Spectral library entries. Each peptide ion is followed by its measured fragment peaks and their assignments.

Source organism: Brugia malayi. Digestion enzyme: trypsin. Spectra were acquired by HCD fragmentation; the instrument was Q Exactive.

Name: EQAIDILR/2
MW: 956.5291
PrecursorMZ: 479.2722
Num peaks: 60
100.292 2
102.055 20 a_1
104.944 2
107.758 2
110.071 3
115.086 2
116.071 3
129.066 78
130.097 3
147.076 9
154.635 2
156.113 13
157.030 2
157.133 23 internal AI-CO
158.092 4 y_1-NH3
167.081 3
175.118 51 y_1
182.092 2
183.075 2
185.128 11 internal AI
186.613 2
195.076 8
199.180 3
201.123 7 internal ID-CO
202.297 2
203.831 3
204.874 2
212.102 19
222.087 3
223.071 5
224.960 2
228.097 4
228.170 2
229.118 12 internal ID
240.097 87 b_2-H2O
241.081 4 b_2-NH3
250.547 2
258.107 8 b_2
266.112 3
271.176 17 y_2-NH3
288.202 25 y_2
300.154 18 internal AID
311.133 44 b_3-H2O
315.996 2
329.144 3 b_3
342.202 2 internal IDI
379.196 3
396.223 9
401.286 42 y_3
405.742 2 y_7-H2O²⁺
420.258 2
468.568 2
516.312 100 y_4
516.351 4
527.003 2
539.242 4 b_5-H2O
629.396 35 y_5
700.433 78 y_6
777.209 2
811.459 3 y_7-NH3
ID confidence: near certain